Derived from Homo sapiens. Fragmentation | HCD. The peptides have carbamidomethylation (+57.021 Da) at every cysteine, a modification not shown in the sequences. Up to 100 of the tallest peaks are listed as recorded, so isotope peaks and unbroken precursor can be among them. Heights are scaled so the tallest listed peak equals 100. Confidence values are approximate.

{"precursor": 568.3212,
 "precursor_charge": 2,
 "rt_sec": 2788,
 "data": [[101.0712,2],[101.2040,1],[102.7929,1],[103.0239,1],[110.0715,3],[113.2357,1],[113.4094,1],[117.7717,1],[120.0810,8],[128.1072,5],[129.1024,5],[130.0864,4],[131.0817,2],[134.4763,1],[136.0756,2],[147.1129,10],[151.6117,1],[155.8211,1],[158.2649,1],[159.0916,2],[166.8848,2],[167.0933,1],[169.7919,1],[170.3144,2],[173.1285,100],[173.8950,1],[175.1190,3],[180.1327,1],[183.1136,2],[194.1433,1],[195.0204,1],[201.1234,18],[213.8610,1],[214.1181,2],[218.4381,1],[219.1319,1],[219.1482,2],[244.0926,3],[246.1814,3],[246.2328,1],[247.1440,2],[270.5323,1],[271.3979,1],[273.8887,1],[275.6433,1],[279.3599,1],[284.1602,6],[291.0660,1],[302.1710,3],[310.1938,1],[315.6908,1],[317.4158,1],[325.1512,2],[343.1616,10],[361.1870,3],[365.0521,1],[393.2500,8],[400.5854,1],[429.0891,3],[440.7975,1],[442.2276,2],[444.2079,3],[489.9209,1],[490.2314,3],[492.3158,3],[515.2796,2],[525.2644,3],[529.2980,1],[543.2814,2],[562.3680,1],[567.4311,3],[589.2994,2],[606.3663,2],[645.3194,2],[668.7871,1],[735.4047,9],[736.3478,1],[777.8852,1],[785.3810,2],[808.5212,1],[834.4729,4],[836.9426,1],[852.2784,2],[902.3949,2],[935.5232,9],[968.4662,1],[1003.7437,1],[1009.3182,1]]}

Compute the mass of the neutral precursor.
1134.628 Da, where the mass equals 2 times (m/z − 1.00728).

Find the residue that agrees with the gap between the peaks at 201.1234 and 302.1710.
The peaks are 101.0476 apart, matching threonine (T) with residue mass 101.0477.

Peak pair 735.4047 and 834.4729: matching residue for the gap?
A difference of 99.0682 is observed; it matches valine (V), residue mass 99.0684.

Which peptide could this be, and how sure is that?
SITVENVFVK, probability 99%

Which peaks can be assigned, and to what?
[(173.1285, "a2"), (201.1234, "b2"), (343.1616, "int(VEN)"), (147.1129, "y1"), (735.4047, "y6"), (935.5232, "y8"), (393.2500, "y3"), (120.0810, "immonium F"), (284.1602, "b3-H2O"), (129.1024, "y1-H2O"), (130.0864, "y1-NH3"), (834.4729, "y7"), (246.1814, "y2"), (302.1710, "b3"), (444.2079, "int(TVEN)"), (361.1870, "int(NVF)"), (244.0926, "int(EN)"), (490.2314, "int(ENVF)"), (492.3158, "y4"), (247.1440, "int(VF)"), (325.1512, "int(VEN-H2O)"), (606.3663, "y5"), (442.2276, "int(VENV)"), (219.1482, "int(VF-CO)"), (183.1136, "b2-H2O"), (214.1181, "int(NV)")]

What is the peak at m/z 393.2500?
mz=393.2500; ion=y3; description=the last 3 residues (FVK), charge 1+